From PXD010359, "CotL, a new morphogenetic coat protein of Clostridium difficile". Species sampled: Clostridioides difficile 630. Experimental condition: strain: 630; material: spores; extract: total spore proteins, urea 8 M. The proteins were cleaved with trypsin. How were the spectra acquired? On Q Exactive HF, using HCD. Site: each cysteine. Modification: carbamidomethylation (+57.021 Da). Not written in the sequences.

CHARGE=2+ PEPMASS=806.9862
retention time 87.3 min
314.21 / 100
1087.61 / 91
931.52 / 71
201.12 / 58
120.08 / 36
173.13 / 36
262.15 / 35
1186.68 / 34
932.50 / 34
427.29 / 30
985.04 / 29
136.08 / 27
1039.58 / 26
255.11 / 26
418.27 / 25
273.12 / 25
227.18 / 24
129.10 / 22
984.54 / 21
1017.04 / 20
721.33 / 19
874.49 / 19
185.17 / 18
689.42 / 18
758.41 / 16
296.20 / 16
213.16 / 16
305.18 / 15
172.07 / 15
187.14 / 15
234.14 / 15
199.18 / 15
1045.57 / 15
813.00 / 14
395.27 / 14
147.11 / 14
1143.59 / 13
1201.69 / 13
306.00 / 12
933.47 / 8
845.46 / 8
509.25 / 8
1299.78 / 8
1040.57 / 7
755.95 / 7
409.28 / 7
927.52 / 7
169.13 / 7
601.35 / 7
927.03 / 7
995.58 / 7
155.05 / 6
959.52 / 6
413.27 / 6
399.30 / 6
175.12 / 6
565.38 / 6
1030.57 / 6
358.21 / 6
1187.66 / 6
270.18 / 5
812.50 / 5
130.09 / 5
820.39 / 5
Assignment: SILLVGVGGQGTILASK - very strong
Modified residues: none; Calculated mass: 1611.9560 Da; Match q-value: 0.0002; Observed mass: 1611.958 Da
Explained peaks: {"129.10": "y1-18", "130.09": "y1-17", "147.11": "y1", "173.13": "a2", "185.17": "internal-LV-28", "199.18": "internal-IL-28", "201.12": "b2", "213.16": "internal-LV", "227.18": "internal-IL", "234.14": "y2", "270.18": "internal-LVG", "296.20": "b3-18", "305.18": "y3", "314.21": "b3", "399.30": "a4", "409.28": "b4-18", "418.27": "y4", "427.29": "b4", "565.38": "b6-18", "689.42": "y7", "874.49": "y9", "931.52": "y10", "1030.57": "y11", "1087.61": "y12", "1186.68": "y13", "1299.78": "y14"}